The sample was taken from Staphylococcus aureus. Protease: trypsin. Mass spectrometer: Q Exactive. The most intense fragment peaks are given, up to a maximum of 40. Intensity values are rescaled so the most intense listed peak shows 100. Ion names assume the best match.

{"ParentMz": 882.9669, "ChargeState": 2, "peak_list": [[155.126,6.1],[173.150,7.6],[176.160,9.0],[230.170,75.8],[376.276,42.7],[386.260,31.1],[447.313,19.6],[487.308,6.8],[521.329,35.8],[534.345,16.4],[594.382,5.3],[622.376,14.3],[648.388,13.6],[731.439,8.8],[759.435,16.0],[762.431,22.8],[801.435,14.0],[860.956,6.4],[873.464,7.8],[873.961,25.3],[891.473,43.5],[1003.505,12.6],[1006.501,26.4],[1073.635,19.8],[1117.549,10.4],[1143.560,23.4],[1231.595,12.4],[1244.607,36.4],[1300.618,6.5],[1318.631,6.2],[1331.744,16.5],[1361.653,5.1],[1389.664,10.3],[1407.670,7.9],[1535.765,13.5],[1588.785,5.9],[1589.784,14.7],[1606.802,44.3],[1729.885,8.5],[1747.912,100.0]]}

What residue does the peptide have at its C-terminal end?
K (lysine).

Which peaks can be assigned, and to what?
376.276: y1 +K[+229.1629]; 447.313: y2 +A; 534.345: y3 +S; 648.388: y4 +N; 762.431: y5 +N; 891.473: y6 +E; 1006.501: y7 +D; 1143.560: y8 +H; 1244.607: y9 +T; 801.435: y10(2+) +K[+229.1629]; 521.329: b2 +YK[+229.1629]; 622.376: b3 +T; 759.435: b4 +H; 1003.505: b6 +DE; 1117.549: b7 +N; 1231.595: b8 +N; 1318.631: b9 +S; 1389.664: b10 +A; 873.464: y6-18; 1300.618: b9-18; 594.382: a3; 731.439: a4; 873.961: parent-18(2+); 230.170: cleaved tag

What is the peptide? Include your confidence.
YK[+229.1629]THDENNSAK[+229.1629] (0.99)